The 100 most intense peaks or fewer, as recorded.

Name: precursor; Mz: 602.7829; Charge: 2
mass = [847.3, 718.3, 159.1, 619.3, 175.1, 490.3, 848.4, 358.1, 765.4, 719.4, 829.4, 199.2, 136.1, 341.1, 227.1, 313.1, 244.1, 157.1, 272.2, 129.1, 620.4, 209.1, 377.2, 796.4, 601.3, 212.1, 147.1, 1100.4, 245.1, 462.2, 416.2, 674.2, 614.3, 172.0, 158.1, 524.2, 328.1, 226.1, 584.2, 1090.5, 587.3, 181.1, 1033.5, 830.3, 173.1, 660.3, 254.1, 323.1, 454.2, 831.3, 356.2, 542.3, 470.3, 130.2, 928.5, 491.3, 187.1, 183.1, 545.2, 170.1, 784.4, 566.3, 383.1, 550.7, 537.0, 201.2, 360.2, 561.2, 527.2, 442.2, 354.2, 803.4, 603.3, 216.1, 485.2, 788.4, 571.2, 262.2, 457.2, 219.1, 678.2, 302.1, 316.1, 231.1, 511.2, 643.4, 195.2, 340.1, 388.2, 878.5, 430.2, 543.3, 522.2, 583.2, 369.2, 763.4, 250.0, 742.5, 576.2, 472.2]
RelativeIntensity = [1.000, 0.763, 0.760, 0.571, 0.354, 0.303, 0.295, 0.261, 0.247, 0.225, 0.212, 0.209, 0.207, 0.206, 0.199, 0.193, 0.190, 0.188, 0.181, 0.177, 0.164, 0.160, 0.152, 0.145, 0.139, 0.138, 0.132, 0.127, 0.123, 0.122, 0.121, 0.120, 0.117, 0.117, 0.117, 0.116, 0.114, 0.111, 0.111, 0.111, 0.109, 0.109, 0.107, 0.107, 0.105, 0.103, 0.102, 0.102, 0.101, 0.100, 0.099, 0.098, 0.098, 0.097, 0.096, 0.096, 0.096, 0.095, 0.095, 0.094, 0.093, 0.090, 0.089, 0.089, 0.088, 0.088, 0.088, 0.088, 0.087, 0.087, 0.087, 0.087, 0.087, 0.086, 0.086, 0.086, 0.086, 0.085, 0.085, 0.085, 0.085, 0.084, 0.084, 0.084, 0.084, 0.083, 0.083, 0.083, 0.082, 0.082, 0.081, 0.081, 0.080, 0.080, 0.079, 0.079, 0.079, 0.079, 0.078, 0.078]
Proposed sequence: NGWEVELSDR (almost certain, 99%)
Monoisotopic mass: 1203.5520 Da | Matched intensity: 40% | Bond coverage: 8 of 9 | From protein: UDP-N-acetylmuramoylalanine--D-glutamate ligase (murD, Q10WA5) | Protein's organism: Trichodesmium erythraeum | Residues whose order the peaks leave open: S8-D9
Annotation: 175.1 -> y1 | 377.2 -> y3 | 490.3 -> y4 | 619.3 -> y5 | 718.3 -> y6 | 847.3 -> y7 | 1033.5 -> y8 | 1090.5 -> y9 | 172.0 -> b2 | 358.1 -> b3 | 157.1 -> y1-H2O | 472.2 -> y4-H2O | 340.1 -> b3-H2O | 341.1 -> b3-NH3 | 159.1 -> immonium W | 491.3 -> y4 M+1 | 620.4 -> y5 M+1 | 719.4 -> y6 M+1 | 848.4 -> y7 M+1

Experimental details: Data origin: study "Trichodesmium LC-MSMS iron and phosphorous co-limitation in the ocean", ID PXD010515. The sample analysed here came from Trichodesmium erythraeum IMS101. Conditions of this sample: strain: IMS101. Proteins were proteolysed with trypsin. For these measurements the instrument was Orbitrap Fusion. Fragment masses are of low resolution, good to about 0.5 m/z.